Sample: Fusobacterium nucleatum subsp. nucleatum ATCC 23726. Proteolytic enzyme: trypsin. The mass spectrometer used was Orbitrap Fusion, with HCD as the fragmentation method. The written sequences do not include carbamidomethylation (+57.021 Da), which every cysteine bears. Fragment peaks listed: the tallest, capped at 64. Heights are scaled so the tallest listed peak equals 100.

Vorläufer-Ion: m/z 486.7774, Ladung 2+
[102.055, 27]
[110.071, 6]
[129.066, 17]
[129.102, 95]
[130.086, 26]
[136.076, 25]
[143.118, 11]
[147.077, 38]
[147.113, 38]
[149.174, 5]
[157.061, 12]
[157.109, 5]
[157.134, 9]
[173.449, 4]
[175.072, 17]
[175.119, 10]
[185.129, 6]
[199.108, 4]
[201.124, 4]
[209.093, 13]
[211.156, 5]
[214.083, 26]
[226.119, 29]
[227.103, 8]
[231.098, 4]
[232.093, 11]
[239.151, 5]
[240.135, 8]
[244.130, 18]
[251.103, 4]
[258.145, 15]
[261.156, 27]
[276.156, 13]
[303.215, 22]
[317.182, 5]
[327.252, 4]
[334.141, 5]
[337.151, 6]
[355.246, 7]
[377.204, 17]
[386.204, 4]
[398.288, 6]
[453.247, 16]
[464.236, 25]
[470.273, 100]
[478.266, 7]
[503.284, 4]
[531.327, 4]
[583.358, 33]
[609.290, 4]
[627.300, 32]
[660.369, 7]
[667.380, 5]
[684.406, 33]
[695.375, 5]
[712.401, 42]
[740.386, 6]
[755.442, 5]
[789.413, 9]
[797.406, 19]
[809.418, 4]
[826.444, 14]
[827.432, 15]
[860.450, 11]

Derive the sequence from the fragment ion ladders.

With a charge of 2+, the precursor at m/z 486.7774 amounts to 971.540 Da as a neutral molecule.

Starting from water plus a proton (19.018), the y series reads from the C-terminus:
y1 147.113: +128.095 = K
y2 261.156: +114.043 = N
y4 503.284: +242.128 = a gap that could be E + L/I, or K + N
Subtract the last y ion from the whole peptide (MH+): 469.26 = a stretch that the mass alone does not identify

b series, N-terminal end first, starting from the mass of a proton (1.007):
b(n) 355.246: +354.239 = a stretch that the mass alone does not identify
b(n) 470.273: +115.027 = D
b(n) 583.358: +113.085 = L/I
b(n) 712.401: +129.043 = E
b(n) 826.444: +114.043 = N
Delta mass, final b ion to full peptide (MH+ minus water): 128.09 = K

That gives [354.239 Da]DLENK; these steps do not settle the rest. L is written for L/I.

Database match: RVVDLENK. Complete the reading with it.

354.239 Da is RVV, whose residues add up to 354.238.
Whole peptide: calculated 971.540 Da, measured 971.540.

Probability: 99%
Labelled peaks: [(102.06, "Imm-E"), (129.10, "y(1)-H2O"), (130.09, "y(1)-NH3"), (147.11, "y(1)"), (239.15, "b(2)-NH3"), (244.13, "y(2)-NH3"), (261.16, "y(2)"), (327.25, "a(3)"), (355.25, "b(3)"), (453.25, "b(4)-NH3"), (470.27, "b(4)"), (478.27, "parent-NH3++"), (503.28, "y(4)"), (583.36, "b(5)"), (684.41, "a(6)"), (695.38, "b(6)-NH3"), (712.40, "b(6)"), (809.42, "b(7)-NH3"), (826.44, "b(7)")]
Probably co-isolated: SSGLYSTEK, charge 2, m/z 486.24; its peaks: b(2) 175.07, b(3) 232.09, y(2) 276.16, y(3) 377.20, y(4) 464.24, y(5) 627.30, y(6) 740.39, y(7) 797.41